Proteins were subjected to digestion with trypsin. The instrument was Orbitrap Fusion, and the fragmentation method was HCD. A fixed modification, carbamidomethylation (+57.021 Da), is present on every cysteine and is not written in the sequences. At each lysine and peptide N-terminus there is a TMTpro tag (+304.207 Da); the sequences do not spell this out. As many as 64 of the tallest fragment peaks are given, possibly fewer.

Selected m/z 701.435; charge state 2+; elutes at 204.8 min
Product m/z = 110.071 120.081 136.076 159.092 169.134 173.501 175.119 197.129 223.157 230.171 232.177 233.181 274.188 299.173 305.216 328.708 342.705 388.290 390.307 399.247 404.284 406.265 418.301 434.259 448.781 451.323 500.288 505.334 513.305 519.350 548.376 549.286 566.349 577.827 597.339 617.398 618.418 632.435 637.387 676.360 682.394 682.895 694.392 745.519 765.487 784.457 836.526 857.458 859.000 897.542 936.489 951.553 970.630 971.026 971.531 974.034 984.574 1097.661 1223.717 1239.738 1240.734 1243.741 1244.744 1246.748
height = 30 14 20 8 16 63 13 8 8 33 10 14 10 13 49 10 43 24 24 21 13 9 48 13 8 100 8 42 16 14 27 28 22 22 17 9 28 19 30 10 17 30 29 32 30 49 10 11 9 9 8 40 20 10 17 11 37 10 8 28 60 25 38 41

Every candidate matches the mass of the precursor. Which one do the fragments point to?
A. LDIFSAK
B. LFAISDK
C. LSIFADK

C fits best.

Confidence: confident
Marked peaks: 120.081 is Imm-F; 305.216 is tag ion; 390.307 is a1; 418.301 is b1; 451.323 is y1; 505.334 is b2; 566.349 is y2; 618.418 is b3; 637.387 is y3; 765.487 is b4; 784.457 is y4; 836.526 is b5; 897.542 is y5; 951.553 is b6; 984.574 is y6
Likely also present: EDPTPSKPVVGIIYPPPEVR (4+, m/z 700.40): 175.119 is y1; 274.188 is y2; 500.288 is y4; 549.286 is b2; 597.339 is y5; 694.392 is y6; 857.458 is y7